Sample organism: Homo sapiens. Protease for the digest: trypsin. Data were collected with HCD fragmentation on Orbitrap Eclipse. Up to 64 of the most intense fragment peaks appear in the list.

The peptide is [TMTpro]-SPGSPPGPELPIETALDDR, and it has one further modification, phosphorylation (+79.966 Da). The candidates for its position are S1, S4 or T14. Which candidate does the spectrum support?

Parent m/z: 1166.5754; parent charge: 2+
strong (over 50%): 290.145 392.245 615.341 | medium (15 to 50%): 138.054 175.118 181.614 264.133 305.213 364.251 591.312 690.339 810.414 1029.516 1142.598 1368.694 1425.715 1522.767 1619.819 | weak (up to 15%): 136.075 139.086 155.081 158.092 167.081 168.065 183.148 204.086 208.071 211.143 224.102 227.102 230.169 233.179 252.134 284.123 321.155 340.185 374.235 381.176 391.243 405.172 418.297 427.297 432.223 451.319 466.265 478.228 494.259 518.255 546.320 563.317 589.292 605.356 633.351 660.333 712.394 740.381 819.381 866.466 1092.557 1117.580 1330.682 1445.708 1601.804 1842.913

The residue carrying it is S4: [TMTpro]-SPGS[Phospho]PPGPELPIETALDDR. On the basis of b_1 at 392.245 and b_3 at 546.320, the site that fits is S4, not S1. ion(s): y_9 at 1029.516, y_13 at 1425.715 and y_15 at 1619.819 | fits: S4 | does not fit: T14.

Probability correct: 0.99
Peak identities:
155.081	internal-PG
158.092	y_1-NH3
175.118	y_1
183.148	internal-LP-CO
211.143	internal-LP
227.102	internal-PE
252.134	internal-PPG
284.123	internal-GPE
290.145	y_2
305.213	intact tag
340.185	internal-PEL
364.251	a_1
381.176	internal-PGPE
392.245	b_1
405.172	y_3
478.228	internal-PPGPE
494.259	internal-PGPEL
518.255	y_4
546.320	b_3
589.292	y_5
591.312	internal-PPGPEL
615.341	b_4-H3PO4
690.339	y_6
712.394	b_5-H3PO4
810.414	y_15++
819.381	y_7
866.466	b_7-H3PO4
1029.516	y_9
1092.557	b_9-H3PO4
1117.580	prec-H3PO4++
1142.598	y_10
1368.694	y_12
1425.715	y_13
1522.767	y_14
1601.804	y_15-H2O
1619.819	y_15
1842.913	y_18-H3PO4